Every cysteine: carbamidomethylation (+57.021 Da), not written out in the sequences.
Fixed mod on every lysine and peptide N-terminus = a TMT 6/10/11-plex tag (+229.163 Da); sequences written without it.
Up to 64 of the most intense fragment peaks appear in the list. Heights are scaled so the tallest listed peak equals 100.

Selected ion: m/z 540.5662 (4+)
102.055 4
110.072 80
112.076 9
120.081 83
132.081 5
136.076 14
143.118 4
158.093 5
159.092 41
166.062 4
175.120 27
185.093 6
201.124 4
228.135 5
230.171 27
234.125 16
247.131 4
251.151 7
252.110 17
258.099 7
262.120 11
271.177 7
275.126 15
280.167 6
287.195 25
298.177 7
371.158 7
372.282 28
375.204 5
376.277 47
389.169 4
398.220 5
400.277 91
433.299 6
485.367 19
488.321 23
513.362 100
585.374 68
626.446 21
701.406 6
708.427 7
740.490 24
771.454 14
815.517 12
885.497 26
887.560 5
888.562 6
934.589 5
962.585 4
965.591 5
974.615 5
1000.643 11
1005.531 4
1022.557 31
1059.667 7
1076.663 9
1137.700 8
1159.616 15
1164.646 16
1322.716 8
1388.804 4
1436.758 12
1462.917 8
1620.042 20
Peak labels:
- immonium H, 110.072
- immonium F, 120.081
- y1-NH3, 158.093
- immonium W, 159.092
- y1, 175.120
- int PS, 185.093
- int SL, 201.124
- int IN, 228.135
- intact tag, 230.171
- int NF-CO, 234.125
- int HH-CO, 247.131
- int IH, 251.151
- int HN, 252.110
- int NF, 262.120
- y2-NH3, 271.177
- int HH, 275.126
- int PSL-H2O, 280.167
- b1, 287.195
- int PSL, 298.177
- a2, 372.282
- int INF, 375.204
- int HHN, 389.169
- int FIH, 398.220
- b2, 400.277
- a3, 485.367
- y4, 488.321
- b3, 513.362
- y5, 585.374
- b4, 626.446
- b5, 740.490
- y6, 771.454
- y7, 885.497
- b6, 887.560
- b7, 1000.643
- y8-NH3, 1005.531
- y8, 1022.557
- b8, 1137.700
- y9, 1159.616
- b10, 1388.804
Leading candidate: GLLINFIHHNWPSLLR, 0.99
Modified residues: only the fixed ones
Molecular formula: C100[13C]4H160N27[15N]O22
Error: -0.4 ppm
Protein match: DNA topoisomerase 2-alpha (TOP2A, P11388)
Taxon: Homo sapiens
Residues the ladder does not order: S13-L15

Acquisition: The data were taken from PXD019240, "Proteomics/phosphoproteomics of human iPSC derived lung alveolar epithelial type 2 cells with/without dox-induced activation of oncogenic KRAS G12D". Organism: Homo sapiens. Sample details: strain: iPSC line with NKX2-1 GFP and SFTPC tdTomato reporters; material: iPSC-derived alveolar epithelial type 2 cells; genotype: doxycycline-inducible KRAS G12D in AAVS1; extract: whole proteome; tmt mix: doxycycline vs vehicle. Proteolysis was carried out with trypsin. Instrument used: Q Exactive HF-X. Note that fragments of known charge are reported as if singly charged.